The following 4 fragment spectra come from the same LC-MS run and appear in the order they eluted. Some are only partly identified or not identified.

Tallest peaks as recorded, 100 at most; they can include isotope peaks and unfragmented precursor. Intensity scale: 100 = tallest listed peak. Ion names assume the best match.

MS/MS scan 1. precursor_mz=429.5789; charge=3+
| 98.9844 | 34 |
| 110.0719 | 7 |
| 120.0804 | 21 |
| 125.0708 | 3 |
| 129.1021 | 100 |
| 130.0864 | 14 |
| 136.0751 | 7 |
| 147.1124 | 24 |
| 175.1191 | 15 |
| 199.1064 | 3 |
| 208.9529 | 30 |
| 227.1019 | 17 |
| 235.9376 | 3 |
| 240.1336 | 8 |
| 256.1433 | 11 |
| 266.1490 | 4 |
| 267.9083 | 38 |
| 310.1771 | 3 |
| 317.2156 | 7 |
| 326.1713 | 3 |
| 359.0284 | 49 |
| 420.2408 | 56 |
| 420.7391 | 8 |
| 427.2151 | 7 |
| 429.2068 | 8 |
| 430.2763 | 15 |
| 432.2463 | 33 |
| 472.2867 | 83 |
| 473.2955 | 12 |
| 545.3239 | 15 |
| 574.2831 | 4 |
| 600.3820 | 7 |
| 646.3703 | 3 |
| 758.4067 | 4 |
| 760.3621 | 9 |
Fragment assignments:
* 129.1021 = y1-H2O
* 432.2463 = y4
* 147.1124 = y1
* 227.1019 = b2
* 545.3239 = y5
* 130.0864 = y1-NH3
* 317.2156 = y3
* 427.2151 = b4
* 199.1064 = a2
* 326.1713 = b3
* 646.3703 = y6
Call: PEVTLTTLN[+0.9840]GLK, high

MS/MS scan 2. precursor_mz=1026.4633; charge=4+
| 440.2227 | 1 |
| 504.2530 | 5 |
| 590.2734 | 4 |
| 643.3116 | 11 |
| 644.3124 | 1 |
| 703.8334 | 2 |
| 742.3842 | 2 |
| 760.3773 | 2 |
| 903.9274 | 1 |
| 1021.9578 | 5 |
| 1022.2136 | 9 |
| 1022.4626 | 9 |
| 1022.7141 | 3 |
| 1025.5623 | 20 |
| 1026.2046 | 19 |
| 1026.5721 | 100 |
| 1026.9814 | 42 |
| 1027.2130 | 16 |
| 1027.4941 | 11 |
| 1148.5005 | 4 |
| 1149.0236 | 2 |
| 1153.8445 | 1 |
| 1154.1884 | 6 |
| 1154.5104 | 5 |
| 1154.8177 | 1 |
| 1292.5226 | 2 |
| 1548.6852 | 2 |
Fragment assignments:
* 643.3116 = b7
* 1022.2136 = parent-NH3++++
* 1022.4626 = b29+++
* 1154.1884 = y31+++
* 1021.9578 = parent-H2O++++
* 504.2530 = b10++
* 590.2734 = b12++
* 1548.6852 = y28++
* 742.3842 = b8
* 703.8334 = b14++
* 1292.5226 = y23++
* 760.3773 = b15++
* 440.2227 = b9++
* 903.9274 = b18++
* 644.3124 = b7 13C
Call: RASAAADVHQGDLNLSAEPREPDLFSDSDDDFAADNN[+0.9840]R, very low; alternatively RASAAADVHQGDLNLSAEPREPDLFSDSDDDFAADN[+0.9840]NR, very low; alternatively RASAAADVHQGDLNLSAEPREPDLFSDSDDDFAADNNR via the M+1 peak, very low

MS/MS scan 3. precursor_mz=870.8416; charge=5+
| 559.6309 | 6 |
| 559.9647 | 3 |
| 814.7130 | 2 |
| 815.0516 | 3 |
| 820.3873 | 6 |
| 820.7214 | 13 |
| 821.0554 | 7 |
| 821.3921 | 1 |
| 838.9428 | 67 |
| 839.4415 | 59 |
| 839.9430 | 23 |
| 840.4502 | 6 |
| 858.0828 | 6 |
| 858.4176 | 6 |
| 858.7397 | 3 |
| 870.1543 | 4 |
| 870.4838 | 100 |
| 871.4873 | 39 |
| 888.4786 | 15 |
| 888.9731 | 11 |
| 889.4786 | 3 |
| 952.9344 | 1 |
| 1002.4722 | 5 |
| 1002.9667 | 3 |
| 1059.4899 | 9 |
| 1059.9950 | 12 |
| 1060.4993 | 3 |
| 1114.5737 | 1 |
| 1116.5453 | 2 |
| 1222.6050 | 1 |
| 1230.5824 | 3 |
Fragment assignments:
* 838.9428 = y15++
* 839.4415 = y15++ 13C
* 839.9430 = y15++ 13C2
* 888.4786 = y16++
* 820.7214 = b20+++ 13C
* 1059.9950 = b17++ 13C
* 888.9731 = y16++ 13C
* 1059.4899 = b17++
* 821.0554 = b20+++ 13C2
* 820.3873 = b20+++
* 559.6309 = y15+++
* 858.4176 = b21+++ 13C
* 858.0828 = b21+++
* 840.4502 = y15++ 13C3
* 1002.4722 = b16++
* 889.4786 = y16++ 13C2
* 1060.4993 = b17++ 13C2
* 1002.9667 = b16++ 13C
* 559.9647 = y15+++ 13C
* 821.3921 = b20+++ 13C3
* 952.9344 = b15++
Call: ETLEYHHDKHHNTYVVNLNNLVPGTEFEGKTLEEIVK via the M+3 peak, low

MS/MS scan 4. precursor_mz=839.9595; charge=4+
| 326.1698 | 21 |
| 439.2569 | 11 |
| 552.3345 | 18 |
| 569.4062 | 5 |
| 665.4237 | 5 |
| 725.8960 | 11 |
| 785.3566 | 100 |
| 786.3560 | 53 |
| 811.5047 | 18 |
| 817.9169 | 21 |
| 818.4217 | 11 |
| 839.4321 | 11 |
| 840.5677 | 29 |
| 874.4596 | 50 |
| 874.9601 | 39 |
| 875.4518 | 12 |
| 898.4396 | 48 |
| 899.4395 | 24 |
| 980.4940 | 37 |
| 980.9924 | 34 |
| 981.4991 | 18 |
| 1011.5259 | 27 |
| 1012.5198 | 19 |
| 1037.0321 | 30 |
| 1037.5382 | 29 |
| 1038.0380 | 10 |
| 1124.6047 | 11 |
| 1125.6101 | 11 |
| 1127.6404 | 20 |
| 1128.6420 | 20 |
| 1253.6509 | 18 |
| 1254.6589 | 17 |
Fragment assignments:
* 874.4596 = b17++
* 874.9601 = b17++ 13C
* 980.4940 = b19++
* 980.9924 = b19++ 13C
* 1037.0321 = b20++
* 1037.5382 = b20++ 13C
* 817.9169 = b16++
* 326.1698 = internal DIP
* 811.5047 = y8
* 981.4991 = b19++ 13C2
* 439.2569 = internal IPDL
* 818.4217 = b16++ 13C
* 1038.0380 = b20++ 13C2
* 569.4062 = y5
Call: RGIGLPITGFAHSPDDIPDLIQMVNGAPLVIK via the M+2 peak, low; alternatively RGIGLPITGFAHSPDDIPDLIQ[+0.9840]MVNGAPLVIK via the M+1 peak, very low
The extra dalton could be deamidation or an isotope peak.

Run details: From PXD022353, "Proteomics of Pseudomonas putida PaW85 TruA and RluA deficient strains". The material is from Pseudomonas putida KT2440. Sample conditions: strain: PaW85 (KT2440 isogenic); material: whole cells; genotype: truA deletion; medium: M9 glucose + casamino acids; time: mid-log phase. Cleaved with trypsin. Source instrument: LTQ Orbitrap XL.